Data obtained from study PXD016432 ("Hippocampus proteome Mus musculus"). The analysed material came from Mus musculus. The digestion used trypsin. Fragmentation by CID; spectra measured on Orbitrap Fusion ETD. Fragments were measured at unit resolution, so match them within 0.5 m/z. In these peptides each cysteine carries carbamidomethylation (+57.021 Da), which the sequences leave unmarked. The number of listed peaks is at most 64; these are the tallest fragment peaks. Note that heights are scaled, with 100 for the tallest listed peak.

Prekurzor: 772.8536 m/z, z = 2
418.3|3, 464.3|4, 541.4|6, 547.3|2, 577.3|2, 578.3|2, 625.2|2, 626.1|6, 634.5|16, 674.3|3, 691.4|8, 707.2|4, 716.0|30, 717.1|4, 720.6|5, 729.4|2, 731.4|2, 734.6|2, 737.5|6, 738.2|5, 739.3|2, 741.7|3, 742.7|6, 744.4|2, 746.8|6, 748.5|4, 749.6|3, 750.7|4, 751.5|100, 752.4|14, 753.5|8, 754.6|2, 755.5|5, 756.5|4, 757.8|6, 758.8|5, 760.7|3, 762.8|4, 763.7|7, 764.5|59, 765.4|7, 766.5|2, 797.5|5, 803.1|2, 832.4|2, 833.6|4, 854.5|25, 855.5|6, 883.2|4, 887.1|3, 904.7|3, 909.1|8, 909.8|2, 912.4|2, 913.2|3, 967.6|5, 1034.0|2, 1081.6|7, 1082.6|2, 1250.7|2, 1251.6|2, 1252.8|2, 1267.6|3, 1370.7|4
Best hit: [+43.0058]-AYGENIGYSEKDR - good, 85%
PTMs: carbamylation on the N-terminus
Theoretical neutral mass: 1543.6903 Da
Precursor error: +1.5 ppm
Share of listed intensity explained: 29%
Cleavages seen: 10 of 12
Order not fixed by the main ion series: G3-E4, K11-D12
Peaks accounted for:
418.3,y3
547.3,y4
634.5,y5
797.5,y6
854.5,y7
967.6,y8
1081.6,y9
1267.6,y11
716.0,y12++
464.3,b4
578.3,b5
691.4,b6
748.5,b7
1370.7,b12
1250.7,y11-NH3
674.3,b6-NH3
731.4,b7-NH3
855.5,y7 isotope
1082.6,y9 isotope